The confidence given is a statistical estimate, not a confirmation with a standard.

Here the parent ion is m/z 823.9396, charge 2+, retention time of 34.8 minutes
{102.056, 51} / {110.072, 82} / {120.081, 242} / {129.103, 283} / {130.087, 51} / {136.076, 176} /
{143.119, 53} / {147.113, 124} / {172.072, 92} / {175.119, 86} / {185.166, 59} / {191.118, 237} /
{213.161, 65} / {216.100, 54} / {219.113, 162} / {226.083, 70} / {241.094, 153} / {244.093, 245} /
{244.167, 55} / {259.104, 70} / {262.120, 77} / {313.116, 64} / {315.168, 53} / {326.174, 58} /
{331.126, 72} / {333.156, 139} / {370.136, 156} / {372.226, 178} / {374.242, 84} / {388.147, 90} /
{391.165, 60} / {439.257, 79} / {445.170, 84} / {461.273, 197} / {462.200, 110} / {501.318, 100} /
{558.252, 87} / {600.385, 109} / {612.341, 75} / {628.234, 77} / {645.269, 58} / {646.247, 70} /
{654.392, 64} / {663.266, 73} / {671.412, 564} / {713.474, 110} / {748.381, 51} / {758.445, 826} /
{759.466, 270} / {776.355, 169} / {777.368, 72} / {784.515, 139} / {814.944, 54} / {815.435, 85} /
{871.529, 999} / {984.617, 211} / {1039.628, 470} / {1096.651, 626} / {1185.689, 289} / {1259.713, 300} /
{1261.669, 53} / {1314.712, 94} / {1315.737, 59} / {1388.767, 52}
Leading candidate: AFNESNIISPLSNLK
Assignment confidence: good, 90%
Formula: C73H119N19O24; Bonds covered: 10 of 14; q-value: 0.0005; Organism: Methanococcus maripaludis; Observed mass: 1645.865 Da; Order not shown by the fragments: A1-F2, S5-N6, P10-L11, N13-L14
Assigned peaks: [(102.06, "immonium E"), (120.08, "immonium F"), (129.10, "y1-H2O"), (130.09, "y1-NH3"), (147.11, "y1"), (191.12, "a2"), (216.10, "internal NE-CO"), (219.11, "b2"), (226.08, "internal NE-H2O"), (244.09, "internal NE"), (262.12, "internal FN"), (313.12, "internal NES-H2O"), (315.17, "internal SNI"), (331.13, "internal NES"), (333.16, "b3"), (374.24, "y3"), (391.17, "internal FNE"), (445.17, "b4-NH3"), (461.27, "y4"), (462.20, "b4"), (645.27, "b6-H2O"), (646.25, "b6-NH3"), (654.39, "y6-NH3"), (663.27, "b6"), (671.41, "y6"), (758.45, "y7"), (776.36, "b7"), (814.94, "parent-H2O++"), (815.44, "parent-NH3++"), (871.53, "y8"), (984.62, "y9"), (1185.69, "y11"), (1314.71, "y12")]
Looks chimeric with: NGSEYGPASAIVNIVR (2+, m/z 823.93): b2 172.07, y1 175.12, b3 259.10, b4 388.15, y4 501.32, y5 600.39, y6 713.47, y10 1039.63, y11 1096.65, y12 1259.71, y13 1388.77

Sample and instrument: Organisms in this study: Nitratidesulfovibrio vulgaris str. Hildenborough and Methanococcus maripaludis S2. Recorded for this sample: treatment: monoculture; material: whole cells; medium: CCMA medium, anaerobic, 37 °C; time: stationary phase. Proteins were digested with trypsin. MS/MS on Orbitrap Exploris 480, fragmentation by HCD.